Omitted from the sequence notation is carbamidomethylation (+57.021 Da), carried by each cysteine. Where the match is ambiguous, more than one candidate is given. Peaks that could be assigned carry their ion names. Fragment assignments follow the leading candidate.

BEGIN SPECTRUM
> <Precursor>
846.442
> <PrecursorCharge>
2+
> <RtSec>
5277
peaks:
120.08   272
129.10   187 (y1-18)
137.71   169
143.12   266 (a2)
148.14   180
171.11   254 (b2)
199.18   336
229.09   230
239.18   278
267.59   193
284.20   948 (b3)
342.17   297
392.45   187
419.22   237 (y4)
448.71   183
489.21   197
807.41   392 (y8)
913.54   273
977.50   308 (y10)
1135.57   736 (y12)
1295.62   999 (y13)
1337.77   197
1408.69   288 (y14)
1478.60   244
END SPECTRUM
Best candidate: GILICGTGIGMSISANK (90%)
Mods: only the fixed ones; Calculated mass: 1690.8746 Da; Share of listed intensity explained: 59%; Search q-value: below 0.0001; Taxon: Bacillus subtilis; Observed mass: 1690.869 Da

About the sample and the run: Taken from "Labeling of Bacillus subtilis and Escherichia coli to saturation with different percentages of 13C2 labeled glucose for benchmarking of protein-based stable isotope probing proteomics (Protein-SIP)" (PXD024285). Species listed for the study: Escherichia coli and Bacillus subtilis subsp. subtilis 6051-HGW. The sample: strain: ATCC 6051; material: cells; medium: Bacillus minimal medium with glucose; treatment: glucose-2-13C labeling; dose: 0% 13C2 glucose (natural abundance). Digest: trypsin. For these measurements the instrument was Q Exactive Plus and fragmentation was done by HCD.